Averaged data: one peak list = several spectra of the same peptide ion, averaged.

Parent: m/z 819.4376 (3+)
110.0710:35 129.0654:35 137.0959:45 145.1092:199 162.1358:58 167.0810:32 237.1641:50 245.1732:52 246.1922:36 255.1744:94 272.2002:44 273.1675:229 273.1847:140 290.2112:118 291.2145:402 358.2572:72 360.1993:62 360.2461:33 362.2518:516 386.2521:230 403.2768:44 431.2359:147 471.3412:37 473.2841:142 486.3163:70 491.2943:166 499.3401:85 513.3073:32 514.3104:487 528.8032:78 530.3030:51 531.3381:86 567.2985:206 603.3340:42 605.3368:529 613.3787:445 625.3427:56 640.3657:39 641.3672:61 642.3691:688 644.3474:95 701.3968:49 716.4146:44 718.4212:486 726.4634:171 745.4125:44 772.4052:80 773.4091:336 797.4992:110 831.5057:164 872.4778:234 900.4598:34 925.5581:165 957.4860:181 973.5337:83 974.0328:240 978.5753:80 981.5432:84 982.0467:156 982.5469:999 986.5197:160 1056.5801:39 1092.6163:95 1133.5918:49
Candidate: [iTRAQ4plex]-GALINIAQMIAC[Carbamidomethyl]VGQQNVAGQR (almost certain)
Mods: an iTRAQ 4-plex tag on the N-terminus and carbamidomethylation on C12
What each peak is: 145.11 (intact tag), 245.17 (a2), 273.17 (b2), 358.26 (a3), 360.20 (y3), 386.25 (b3), 431.24 (y4), 471.34 (a4), 499.34 (b4), 530.30 (y5), 613.38 (b5), 644.35 (y6), 726.46 (b6), 772.41 (y7), 797.50 (b7), 900.46 (y8), 925.56 (b8), 957.49 (y9)

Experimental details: The sample was obtained from Plasmodium falciparum. Ion dissociation was performed by HCD.